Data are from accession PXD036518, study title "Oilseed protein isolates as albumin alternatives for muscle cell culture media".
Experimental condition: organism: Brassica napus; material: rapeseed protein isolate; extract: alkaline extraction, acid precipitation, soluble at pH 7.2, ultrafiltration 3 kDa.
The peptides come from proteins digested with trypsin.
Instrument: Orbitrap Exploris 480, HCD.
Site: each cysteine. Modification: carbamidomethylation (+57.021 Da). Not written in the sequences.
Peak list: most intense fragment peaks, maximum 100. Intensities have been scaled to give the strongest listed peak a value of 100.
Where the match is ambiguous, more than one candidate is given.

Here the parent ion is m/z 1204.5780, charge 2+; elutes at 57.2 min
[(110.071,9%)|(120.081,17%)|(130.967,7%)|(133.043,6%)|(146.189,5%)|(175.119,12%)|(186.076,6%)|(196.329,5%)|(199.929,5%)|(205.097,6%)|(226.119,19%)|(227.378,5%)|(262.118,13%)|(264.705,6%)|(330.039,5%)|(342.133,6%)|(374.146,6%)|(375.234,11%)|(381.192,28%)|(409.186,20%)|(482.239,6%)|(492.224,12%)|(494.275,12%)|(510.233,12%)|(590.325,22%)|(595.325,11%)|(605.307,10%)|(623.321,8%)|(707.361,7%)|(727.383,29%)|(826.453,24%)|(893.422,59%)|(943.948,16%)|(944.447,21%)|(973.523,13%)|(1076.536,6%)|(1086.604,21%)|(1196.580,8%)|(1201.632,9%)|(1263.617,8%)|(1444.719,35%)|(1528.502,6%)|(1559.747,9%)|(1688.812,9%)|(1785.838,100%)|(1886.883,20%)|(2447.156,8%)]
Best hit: GFGFITPEDGGEDLFVHQSSIR
Estimated probability: 0.99
Not ruled out: none
Chemical formula: C108H158N28O35
Calculated mass: 2407.1444 Da
Precursor mass error: -1.2 ppm
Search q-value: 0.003
Neutral mass: 2407.141 Da
Peak annotations:
| m/z | ion |
|---|---|
| 175.119 | y1 |
| 375.234 | y3 |
| 590.325 | y5 |
| 727.383 | y6 |
| 826.453 | y7 |
| 973.523 | y8 |
| 1086.604 | y9 |
| 1201.632 | y10 |
| 1444.719 | y13 |
| 1559.747 | y14 |
| 1785.838 | y16 |
| 893.422 | y16++ |
| 1886.883 | y17 |
| 943.948 | y17++ |
| 205.097 | b2 |
| 262.118 | b3 |
| 409.186 | b4 |
| 623.321 | b6 |
| 605.307 | b6-H2O |
| 381.192 | a4 |
| 595.325 | a6 |
| 110.071 | Imm-H |
| 120.081 | Imm-F |
| 944.447 | y17++ isotope |